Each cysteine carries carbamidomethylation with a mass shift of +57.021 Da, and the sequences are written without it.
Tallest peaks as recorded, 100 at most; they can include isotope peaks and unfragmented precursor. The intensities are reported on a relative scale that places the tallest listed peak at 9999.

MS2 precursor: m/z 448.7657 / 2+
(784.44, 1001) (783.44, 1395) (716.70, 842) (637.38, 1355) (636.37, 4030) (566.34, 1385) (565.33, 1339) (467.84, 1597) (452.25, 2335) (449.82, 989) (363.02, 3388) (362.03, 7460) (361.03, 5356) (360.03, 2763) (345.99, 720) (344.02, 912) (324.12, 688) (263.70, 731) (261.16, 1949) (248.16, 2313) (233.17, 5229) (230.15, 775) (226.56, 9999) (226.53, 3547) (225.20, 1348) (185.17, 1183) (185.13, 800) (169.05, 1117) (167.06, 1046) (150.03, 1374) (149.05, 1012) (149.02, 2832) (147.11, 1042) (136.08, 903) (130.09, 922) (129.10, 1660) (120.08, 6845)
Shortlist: {"LFAIGFTK": "very strong, 99%"}
Mods: none
Chemical formula: C45H69N9O10
Theoretical neutral mass: 895.5167 Da
Precursor error: +0.1 ppm
Share of listed intensity explained: 38%
Cleavages seen: 6 of 7
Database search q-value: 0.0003
Residues the ladder does not order: G5-F6
Ion assignments: F immonium 120.08 | y1-H2O+ 129.10 | y1-NH3+ 130.09 | y1+ 147.11 | y2-H2O+ 230.15 | a2+ 233.17 | y2+ 248.16 | b2+ 261.16 | y4+ 452.25 | y5+ 565.33 | y6+ 636.37 | y6+ 13C 637.38 | y7+ 783.44 | y7+ 13C 784.44

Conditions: Sample origin: Fomitopsis pinicola. Peptides were generated by digestion with trypsin. Measured on Orbitrap Exploris 480.